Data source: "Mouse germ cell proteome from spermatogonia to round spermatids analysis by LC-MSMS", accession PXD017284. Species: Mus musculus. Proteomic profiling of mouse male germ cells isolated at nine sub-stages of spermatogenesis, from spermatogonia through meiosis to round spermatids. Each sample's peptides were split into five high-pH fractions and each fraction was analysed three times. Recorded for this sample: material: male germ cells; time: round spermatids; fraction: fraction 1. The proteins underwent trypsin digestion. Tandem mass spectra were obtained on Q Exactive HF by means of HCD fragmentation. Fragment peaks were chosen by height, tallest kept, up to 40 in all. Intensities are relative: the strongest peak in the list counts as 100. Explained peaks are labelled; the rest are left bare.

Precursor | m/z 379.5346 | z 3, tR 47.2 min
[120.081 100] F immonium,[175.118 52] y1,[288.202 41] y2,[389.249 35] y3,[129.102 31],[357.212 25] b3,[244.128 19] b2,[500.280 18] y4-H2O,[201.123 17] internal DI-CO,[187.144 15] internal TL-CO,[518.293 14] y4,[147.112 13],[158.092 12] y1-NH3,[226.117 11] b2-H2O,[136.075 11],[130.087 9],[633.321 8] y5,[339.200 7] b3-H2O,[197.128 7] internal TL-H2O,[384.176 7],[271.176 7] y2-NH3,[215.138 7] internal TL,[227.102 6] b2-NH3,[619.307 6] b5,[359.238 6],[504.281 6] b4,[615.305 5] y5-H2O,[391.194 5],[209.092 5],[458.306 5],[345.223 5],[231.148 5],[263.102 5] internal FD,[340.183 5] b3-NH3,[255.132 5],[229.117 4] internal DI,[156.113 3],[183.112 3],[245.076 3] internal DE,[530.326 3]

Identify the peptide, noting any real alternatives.
KDIFDETLR, confident, 99%

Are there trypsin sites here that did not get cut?
1: after K1.